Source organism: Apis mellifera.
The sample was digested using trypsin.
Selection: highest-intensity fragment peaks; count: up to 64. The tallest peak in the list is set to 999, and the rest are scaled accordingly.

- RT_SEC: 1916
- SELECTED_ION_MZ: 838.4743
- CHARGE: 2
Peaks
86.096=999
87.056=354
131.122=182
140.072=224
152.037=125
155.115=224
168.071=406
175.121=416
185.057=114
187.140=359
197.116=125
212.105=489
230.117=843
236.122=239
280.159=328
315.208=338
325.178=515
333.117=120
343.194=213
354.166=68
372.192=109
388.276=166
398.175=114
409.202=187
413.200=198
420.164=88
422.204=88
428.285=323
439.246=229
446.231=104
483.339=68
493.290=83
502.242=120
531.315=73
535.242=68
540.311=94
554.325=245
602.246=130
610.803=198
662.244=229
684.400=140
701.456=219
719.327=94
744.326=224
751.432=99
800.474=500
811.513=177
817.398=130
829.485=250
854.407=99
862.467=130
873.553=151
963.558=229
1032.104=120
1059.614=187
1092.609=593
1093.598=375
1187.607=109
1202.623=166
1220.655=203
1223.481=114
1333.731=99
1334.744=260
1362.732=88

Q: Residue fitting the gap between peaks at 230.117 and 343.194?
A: The gap comes to 113.077. The residue that fits is leucine or isoleucine (L/I), residue mass 113.084.

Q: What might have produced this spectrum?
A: QTLLQEYVSNIVIR
Chance of being right: 0.99

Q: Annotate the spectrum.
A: [(175.12, "y_1"), (701.46, "y_6"), (800.47, "y_7"), (963.56, "y_8"), (1092.61, "y_9"), (1220.66, "y_10"), (1333.73, "y_11"), (230.12, "b_2"), (343.19, "b_3"), (483.34, "y_4-NH3"), (684.40, "y_6-NH3"), (1202.62, "y_10-H2O"), (212.11, "b_2-H2O"), (325.18, "b_3-H2O"), (439.25, "b_4-NH3"), (315.21, "a_3"), (829.49, "parent-H2O++"), (86.10, "imm L/I"), (87.06, "imm N"), (1093.60, "y_9 M+1")]

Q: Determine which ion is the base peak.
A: It is imm L/I at m/z 86.096: the immonium ion of leucine or isoleucine.

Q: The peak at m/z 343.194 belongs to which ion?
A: Assignment for m/z 343.194: b_3, i.e. the first 3 residues (QTL), charge 1+.

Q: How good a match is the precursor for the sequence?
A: Calculated m/z: 838.4725; error: +2.1 ppm.